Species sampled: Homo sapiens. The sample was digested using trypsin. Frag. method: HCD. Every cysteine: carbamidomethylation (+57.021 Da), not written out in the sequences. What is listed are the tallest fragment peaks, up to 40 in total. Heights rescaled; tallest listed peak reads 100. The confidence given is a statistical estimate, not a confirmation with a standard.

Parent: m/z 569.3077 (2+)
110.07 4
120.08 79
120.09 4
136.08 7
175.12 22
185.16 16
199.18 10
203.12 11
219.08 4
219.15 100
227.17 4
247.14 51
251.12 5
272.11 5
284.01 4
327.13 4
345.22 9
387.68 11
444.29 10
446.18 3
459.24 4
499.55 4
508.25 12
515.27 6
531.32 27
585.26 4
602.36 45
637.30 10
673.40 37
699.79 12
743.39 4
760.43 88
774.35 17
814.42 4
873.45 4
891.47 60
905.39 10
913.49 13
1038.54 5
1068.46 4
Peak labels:
120.08,immonium F
175.12,y1
219.08,internal MS
219.15,a2
247.14,b2
345.22,y3
444.29,y4
531.32,y5
602.36,y6
673.40,y7
760.43,y8
873.45,y9-H2O
891.47,y9
1038.54,y10
Match: VFMSAASVGIR
Assignment confidence: 99%
PTMs: none
Molecular formula: C50H84N14O14S
Monoisotopic mass: 1136.6012 Da
Bond coverage: 9 of 10
Species: Homo sapiens